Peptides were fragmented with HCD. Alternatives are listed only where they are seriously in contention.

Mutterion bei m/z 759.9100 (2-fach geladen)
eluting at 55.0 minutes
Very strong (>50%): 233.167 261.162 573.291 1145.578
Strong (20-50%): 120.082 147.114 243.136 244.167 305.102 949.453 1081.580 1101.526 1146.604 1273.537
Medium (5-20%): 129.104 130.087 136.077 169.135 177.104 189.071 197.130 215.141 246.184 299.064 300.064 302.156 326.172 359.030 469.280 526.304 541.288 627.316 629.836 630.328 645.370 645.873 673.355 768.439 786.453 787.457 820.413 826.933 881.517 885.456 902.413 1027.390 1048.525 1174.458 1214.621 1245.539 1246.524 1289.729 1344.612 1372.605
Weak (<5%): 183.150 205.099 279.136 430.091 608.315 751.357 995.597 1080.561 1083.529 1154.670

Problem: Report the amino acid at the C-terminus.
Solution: Residue: lysine (K).

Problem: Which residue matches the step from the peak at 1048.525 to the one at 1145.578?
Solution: Taking the difference yields 97.053, in agreement with proline (P), residue mass 97.053.

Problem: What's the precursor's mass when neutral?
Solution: 1517.805 Da, found by subtracting 1.00728 from the m/z and multiplying the difference by 2.

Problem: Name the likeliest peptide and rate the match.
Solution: FLLPVEM(ox)FGPGAPK (confident, 99%)

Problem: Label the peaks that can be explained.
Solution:
120.082,imm. F
129.104,y1-18
130.087,y1-17
147.114,y1
169.135,internal PV-28
177.104,internal FG-28
197.130,internal PV
205.099,internal FG
233.167,a2
244.167,y2
261.162,b2
326.172,internal PVE
469.280,y5
526.304,y6
573.291,y11(2+)
629.836,y12(2+)
820.413,y8
885.456,y9-64
949.453,y9
1048.525,y10
1081.580,y11-64
1145.578,y11

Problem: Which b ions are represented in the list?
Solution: b2.

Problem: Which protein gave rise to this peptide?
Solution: Protein phosphatase 1E (PPM1E, Q8WY54), residues 585 to 598.